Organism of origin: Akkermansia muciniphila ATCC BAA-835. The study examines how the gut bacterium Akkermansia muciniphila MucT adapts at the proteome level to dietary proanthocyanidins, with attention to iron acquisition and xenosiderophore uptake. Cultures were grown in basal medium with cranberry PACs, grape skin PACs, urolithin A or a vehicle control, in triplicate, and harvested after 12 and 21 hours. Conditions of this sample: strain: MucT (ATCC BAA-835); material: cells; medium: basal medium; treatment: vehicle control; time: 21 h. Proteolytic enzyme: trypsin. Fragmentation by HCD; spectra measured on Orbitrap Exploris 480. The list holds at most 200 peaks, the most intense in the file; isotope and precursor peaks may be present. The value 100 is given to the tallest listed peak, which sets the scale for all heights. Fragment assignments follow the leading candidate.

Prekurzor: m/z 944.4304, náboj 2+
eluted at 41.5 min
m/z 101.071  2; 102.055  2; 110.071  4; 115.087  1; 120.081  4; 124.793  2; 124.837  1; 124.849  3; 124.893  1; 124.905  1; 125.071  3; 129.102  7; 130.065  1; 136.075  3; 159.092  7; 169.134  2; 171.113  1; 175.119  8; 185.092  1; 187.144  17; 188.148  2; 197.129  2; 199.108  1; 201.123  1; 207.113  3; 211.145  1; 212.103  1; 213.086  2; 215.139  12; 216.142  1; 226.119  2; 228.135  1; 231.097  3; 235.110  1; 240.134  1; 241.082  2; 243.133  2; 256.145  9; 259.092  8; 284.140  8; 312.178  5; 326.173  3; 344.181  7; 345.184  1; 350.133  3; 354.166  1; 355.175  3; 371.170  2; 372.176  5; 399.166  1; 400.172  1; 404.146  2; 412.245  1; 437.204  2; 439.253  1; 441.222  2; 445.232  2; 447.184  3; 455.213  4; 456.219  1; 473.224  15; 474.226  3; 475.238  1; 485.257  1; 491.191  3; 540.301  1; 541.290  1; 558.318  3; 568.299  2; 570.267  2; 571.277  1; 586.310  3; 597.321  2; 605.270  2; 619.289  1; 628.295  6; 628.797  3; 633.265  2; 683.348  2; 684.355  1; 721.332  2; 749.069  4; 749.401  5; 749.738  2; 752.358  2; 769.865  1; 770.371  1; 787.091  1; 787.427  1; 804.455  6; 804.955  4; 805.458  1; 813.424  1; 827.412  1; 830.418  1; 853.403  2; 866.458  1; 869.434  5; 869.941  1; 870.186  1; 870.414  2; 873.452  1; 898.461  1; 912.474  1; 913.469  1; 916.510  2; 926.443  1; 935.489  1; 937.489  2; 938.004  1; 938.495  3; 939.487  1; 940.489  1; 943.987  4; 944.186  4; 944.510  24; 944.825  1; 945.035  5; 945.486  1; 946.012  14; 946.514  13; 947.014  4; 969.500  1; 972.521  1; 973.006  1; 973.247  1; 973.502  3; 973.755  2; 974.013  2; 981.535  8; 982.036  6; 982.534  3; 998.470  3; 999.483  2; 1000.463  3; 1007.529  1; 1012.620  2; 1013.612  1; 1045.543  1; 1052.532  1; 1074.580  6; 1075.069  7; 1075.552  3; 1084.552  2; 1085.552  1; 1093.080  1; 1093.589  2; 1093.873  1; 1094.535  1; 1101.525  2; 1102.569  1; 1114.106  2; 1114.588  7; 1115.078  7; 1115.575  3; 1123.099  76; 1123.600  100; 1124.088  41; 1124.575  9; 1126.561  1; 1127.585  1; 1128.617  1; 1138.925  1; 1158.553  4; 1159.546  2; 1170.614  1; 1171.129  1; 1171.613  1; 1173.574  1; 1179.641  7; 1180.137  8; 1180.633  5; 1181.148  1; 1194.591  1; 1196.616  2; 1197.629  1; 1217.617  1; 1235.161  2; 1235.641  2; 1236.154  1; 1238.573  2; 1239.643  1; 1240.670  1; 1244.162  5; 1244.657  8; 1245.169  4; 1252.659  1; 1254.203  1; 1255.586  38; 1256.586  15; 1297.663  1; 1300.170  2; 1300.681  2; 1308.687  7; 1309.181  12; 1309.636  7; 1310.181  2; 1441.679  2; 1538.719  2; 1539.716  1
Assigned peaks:
imm(F)	120.08
imm(Y)	136.08
imm(W)	159.09
y1	175.12
a2	207.11
b2	235.11
b3	350.13
b4	447.18
y3	475.24
a5	605.27
y10-H2O 2+	619.29
y10 2+	628.30
y10 2+ isotope	628.80
b5	633.27
y11 2+	721.33
y5	752.36
y12 2+	769.87
y12 2+ isotope	770.37
y6	853.40
y7	1000.46
y8	1101.53
y9	1158.55
y9 isotope	1159.55
y10-NH3	1238.57
y10	1255.59
y10 isotope	1256.59
y11	1441.68
y12	1538.72
y12 isotope	1539.72
Peptide: AYDPWPGTFTNYWNR 0.99
Modifications: none | Formula: C90H114N22O24 | Calculated mass: 1886.8376 Da | Precursor mass error: +4.6 ppm | Explained intensity: 15% | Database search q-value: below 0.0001 | From protein: Methionyl-tRNA formyltransferase (fmt, B2UQR9) | Taxon: Akkermansia muciniphila
Another precursor seems to contribute: TLEELPWAPADRLVLKEWLEEHR [z=3] - b2 215.14, y2 312.18, b3 344.18, y3 441.22, b4 473.22, y4 570.27, b5 586.31, y5 683.35, y7 998.47, y8 1126.56, y9 1239.64